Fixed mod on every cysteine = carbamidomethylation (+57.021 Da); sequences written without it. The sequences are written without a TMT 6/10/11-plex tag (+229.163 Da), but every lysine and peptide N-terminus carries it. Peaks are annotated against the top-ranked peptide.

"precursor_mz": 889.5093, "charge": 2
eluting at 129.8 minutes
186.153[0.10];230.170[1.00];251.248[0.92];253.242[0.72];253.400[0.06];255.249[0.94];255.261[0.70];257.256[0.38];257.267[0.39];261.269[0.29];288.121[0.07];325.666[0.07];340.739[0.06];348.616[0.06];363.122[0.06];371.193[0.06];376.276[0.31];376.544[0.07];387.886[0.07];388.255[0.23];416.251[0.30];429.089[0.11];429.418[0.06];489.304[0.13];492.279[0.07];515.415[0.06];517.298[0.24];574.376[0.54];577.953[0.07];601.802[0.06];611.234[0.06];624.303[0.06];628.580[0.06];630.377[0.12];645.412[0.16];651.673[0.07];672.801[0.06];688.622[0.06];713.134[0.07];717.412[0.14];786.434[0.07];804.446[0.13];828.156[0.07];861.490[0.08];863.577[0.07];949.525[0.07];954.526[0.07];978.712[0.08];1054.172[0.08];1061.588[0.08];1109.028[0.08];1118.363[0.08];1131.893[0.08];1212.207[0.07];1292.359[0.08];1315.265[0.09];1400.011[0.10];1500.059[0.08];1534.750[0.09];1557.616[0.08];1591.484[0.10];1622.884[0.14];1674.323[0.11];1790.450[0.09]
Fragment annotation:
376.276: y1 +K
574.376: y3 +PT
645.412: y4 +A
861.490: y6 +SE
416.251: b1 +W
517.298: b2 +T
630.377: b3 +I
717.412: b4 +S
804.446: b5 +S
786.434: b5-H2O
388.255: a1
489.304: a2
288.121: int SEA
230.170: whole tag
Peptide call: WTISSLSEAPTK (firm)
PTMs: only the fixed ones
Elemental formula: C75[13C]8H134N16[15N]2O24
Theoretical neutral mass: 1777.0027 Da
Share of listed intensity explained: 32%
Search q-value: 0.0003
Protein: MICOS complex subunit MIC13 (A0A3Q2EAH9)
Species: Cyprinodon variegatus
Measured neutral mass: 1777.004 Da
Stretches of unproven order: S7-E8, P10-T11

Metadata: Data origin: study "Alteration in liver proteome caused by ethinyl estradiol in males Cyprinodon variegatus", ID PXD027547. Sample origin: Cyprinodon variegatus. Experimental condition: run type: fraction series; material: liver; sex: male; TMT mix: 5 ethinyl estradiol 100 ng/L pools and 5 solvent control (DMSO) pools; time: 7 days exposure. The enzyme used for digestion was trypsin. The mass spectrometer used for acquisition was LTQ Orbitrap Elite.